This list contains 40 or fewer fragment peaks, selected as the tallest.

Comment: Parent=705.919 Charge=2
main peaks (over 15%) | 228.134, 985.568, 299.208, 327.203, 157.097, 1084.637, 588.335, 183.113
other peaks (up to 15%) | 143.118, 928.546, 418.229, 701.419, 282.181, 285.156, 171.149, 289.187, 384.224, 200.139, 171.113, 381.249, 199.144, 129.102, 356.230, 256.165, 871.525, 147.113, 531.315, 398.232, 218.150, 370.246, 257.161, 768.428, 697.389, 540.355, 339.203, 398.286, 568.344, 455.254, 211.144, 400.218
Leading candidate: VGAVVGGGLLGLEAAK
ID confidence: 99%
Alternatives: none
Formula: C63H111N17O19
Monoisotopic mass: 1409.8242 Da
Intensity explained: 84%
Bonds covered: 13 of 15
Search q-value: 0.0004
Neutral mass: 1409.823 Da
Peaks accounted for: a2 = 129.10 | internal AV-CO = 143.12 | y1 = 147.11 | b2 = 157.10 | internal AV = 171.11 | internal VV-CO = 171.15 | internal VV = 199.14 | a3 = 200.14 | y2 = 218.15 | b3 = 228.13 | internal VVG = 256.17 | internal GGGL = 285.16 | y3 = 289.19 | a4 = 299.21 | b4 = 327.20 | y4-H2O = 400.22 | y4 = 418.23 | y5 = 531.32 | y6 = 588.34 | y7 = 701.42 | y9 = 871.53 | y10 = 928.55 | y11 = 985.57 | y12 = 1084.64

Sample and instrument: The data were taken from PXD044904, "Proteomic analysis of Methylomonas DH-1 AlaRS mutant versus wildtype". Sample: Methylomonas sp. The sample: strain: DH-1; material: cells; medium: nitrate mineral salts medium with 20% methane. The peptides result from digestion with trypsin. Data were collected with HCD fragmentation on Q Exactive Plus.